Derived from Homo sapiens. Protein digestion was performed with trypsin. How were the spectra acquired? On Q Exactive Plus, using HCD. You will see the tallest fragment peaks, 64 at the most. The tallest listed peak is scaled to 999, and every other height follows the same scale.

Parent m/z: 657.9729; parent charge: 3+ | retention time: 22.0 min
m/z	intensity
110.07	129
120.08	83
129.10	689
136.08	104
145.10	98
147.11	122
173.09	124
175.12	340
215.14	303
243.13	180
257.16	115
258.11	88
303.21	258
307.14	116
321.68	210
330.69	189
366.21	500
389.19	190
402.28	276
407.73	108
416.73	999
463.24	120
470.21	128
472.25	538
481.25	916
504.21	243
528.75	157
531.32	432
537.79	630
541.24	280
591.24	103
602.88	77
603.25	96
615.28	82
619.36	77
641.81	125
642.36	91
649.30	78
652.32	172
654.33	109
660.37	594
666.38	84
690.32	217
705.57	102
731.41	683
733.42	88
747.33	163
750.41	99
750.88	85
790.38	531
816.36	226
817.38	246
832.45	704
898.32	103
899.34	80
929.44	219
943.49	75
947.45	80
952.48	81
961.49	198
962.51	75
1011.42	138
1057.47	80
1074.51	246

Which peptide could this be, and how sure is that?
1. KMEDSVGC[Trioxidation]LETAEEVKR (good)

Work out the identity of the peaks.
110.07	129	unassigned
120.08	83	unassigned
129.10	689	unassigned
136.08	104	unassigned
145.10	98	internal TA-CO
147.11	122	unassigned
173.09	124	internal TA
175.12	340	y1
215.14	303	internal LE-CO
243.13	180	internal LE
257.16	115	y4-H2O^2
258.11	88	unassigned
303.21	258	y2
307.14	116	unassigned
321.68	210	y5-H2O^2
330.69	189	y5^2
366.21	500	y6^2
389.19	190	b3
402.28	276	y3
407.73	108	y7-H2O^2
416.73	999	y7^2
463.24	120	unassigned
470.21	128	unassigned
472.25	538	y8-H2O^2
481.25	916	y8^2
504.21	243	b4
528.75	157	unassigned
531.32	432	y4
537.79	630	y9^2
541.24	280	unassigned
591.24	103	b5
602.88	77	unassigned
603.25	96	unassigned
615.28	82	unassigned
619.36	77	unassigned
641.81	125	unassigned
642.36	91	y5-H2O
649.30	78	unassigned
652.32	172	unassigned
654.33	109	unassigned
660.37	594	y5
666.38	84	unassigned
690.32	217	b6
705.57	102	unassigned
731.41	683	y6
733.42	88	unassigned
747.33	163	b7
750.41	99	unassigned
750.88	85	unassigned
790.38	531	unassigned
816.36	226	unassigned
817.38	246	unassigned
832.45	704	y7
898.32	103	b8
899.34	80	unassigned
929.44	219	unassigned
943.49	75	y8-H2O
947.45	80	unassigned
952.48	81	unassigned
961.49	198	y8
962.51	75	unassigned
1011.42	138	b9
1057.47	80	unassigned
1074.51	246	unassigned